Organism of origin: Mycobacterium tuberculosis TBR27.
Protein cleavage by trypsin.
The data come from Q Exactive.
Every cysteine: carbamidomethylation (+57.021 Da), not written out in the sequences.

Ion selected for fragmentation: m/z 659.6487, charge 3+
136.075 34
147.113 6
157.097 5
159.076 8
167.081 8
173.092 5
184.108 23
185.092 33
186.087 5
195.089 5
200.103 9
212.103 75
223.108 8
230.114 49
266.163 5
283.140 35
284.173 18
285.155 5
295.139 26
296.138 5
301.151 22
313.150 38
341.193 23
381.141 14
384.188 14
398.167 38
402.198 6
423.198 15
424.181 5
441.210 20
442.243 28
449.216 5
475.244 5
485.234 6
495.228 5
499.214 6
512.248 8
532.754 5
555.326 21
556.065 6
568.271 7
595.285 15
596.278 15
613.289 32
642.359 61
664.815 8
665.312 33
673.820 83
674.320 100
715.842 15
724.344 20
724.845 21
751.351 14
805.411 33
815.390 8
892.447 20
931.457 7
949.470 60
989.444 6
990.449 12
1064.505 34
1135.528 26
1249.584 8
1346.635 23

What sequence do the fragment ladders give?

The precursor's neutral mass is 1975.924 Da, given m/z 659.6487 and charge 3+.

y series read C-terminus first; origin at water plus a proton (19.018):
y1 147.113: +128.095 = K
y2 284.173: +137.060 = H
y3 341.193: +57.020 = G
y4 442.243: +101.050 = T
y5 555.326: +113.083 = L/I
y6 642.359: +87.033 = S
y7 805.411: +163.052 = Y
y8 892.447: +87.036 = S
y9 949.470: +57.023 = G
y10 1064.505: +115.035 = D
y11 1135.528: +71.023 = A
y12 1249.584: +114.056 = N
y13 1346.635: +97.051 = P
What is left from the last y ion to MH+: 630.30 = an unassigned stretch

What the steps support is [630.30 Da]PNADGSYSLTGHK; they leave the rest open. Read L as L or I.

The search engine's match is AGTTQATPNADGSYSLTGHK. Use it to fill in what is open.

630.30 = AGTTQAT (calculated 630.297)
Its calculated mass is 1975.924 Da, and the precursor gives 1975.924.

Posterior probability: 0.99
Fragment matches: [(147.113, "y1+"), (284.173, "y2+"), (341.193, "y3+"), (442.243, "y4+"), (555.326, "y5+"), (642.359, "y6+"), (805.411, "y7+"), (892.447, "y8+"), (949.470, "y9+"), (475.244, "y9++"), (1064.505, "y10+"), (532.754, "y10++"), (1135.528, "y11+"), (568.271, "y11++"), (1249.584, "y12+"), (1346.635, "y13+"), (673.820, "y13++"), (724.344, "y14++"), (230.114, "b3+"), (266.163, "y2-H2O+"), (931.457, "y9-H2O+"), (664.815, "y13-H2O++"), (665.312, "y13-NH3++"), (715.842, "y14-NH3++"), (751.351, "y15-NH3++"), (815.390, "y16-NH3++"), (212.103, "b3-H2O+"), (313.150, "b4-H2O+"), (441.210, "b5-H2O+"), (512.248, "b6-H2O+"), (613.289, "b7-H2O+"), (159.076, "int. GT"), (173.092, "int. AT"), (186.087, "int. NA"), (195.089, "int. GH"), (200.103, "int. QA"), (283.140, "int. PNA"), (296.138, "int. TGH"), (301.151, "int. TQA"), (384.188, "int. ATPN"), (398.167, "int. PNAD"), (402.198, "int. TTQA"), (136.075, "Y immonium"), (674.320, "y13++ 13C"), (724.845, "y14++ 13C")]